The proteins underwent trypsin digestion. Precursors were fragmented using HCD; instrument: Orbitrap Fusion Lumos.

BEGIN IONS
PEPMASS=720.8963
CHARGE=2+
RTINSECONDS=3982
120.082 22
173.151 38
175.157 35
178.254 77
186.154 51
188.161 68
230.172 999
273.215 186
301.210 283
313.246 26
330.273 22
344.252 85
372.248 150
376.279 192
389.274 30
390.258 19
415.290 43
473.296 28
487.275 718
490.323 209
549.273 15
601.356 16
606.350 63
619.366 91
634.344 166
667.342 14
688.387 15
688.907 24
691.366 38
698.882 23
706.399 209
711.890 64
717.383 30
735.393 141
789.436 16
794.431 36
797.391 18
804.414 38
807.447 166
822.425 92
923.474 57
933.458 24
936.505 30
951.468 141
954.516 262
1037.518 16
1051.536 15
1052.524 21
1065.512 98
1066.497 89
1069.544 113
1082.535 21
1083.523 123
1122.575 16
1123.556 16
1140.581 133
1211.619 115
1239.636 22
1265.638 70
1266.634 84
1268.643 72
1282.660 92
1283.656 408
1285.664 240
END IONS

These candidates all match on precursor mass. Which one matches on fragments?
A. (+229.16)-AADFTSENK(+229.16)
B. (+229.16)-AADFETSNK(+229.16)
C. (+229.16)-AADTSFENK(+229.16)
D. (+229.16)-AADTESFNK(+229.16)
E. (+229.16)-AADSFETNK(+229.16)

Candidate A: (+229.16)-AADFTSENK(+229.16). Ion matches (b and y): 16 for A, 12 for B, 12 for C, 10 for D and 10 for E.

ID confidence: 99%
Peak identities:
  120.082 immonium F
  230.172 tag ion
  273.215 a1
  301.210 b1
  344.252 a2
  372.248 b2
  376.279 y1
  473.296 y2-NH3
  487.275 b3
  490.323 y2
  601.356 y3-H2O
  606.350 a4
  619.366 y3
  634.344 b4
  688.387 y4-H2O
  706.399 y4
  711.890 p-H2O(2+)
  717.383 b5-H2O
  735.393 b5
  789.436 y5-H2O
  794.431 a6
  804.414 b6-H2O
  807.447 y5
  822.425 b6
  923.474 a7
  933.458 b7-H2O
  936.505 y6-H2O
  951.468 b7
  954.516 y6
  1037.518 a8
  1051.536 y7-H2O
  1052.524 y7-NH3
  1065.512 b8
  1069.544 y7
  1122.575 y8-H2O
  1123.556 y8-NH3
  1140.581 y8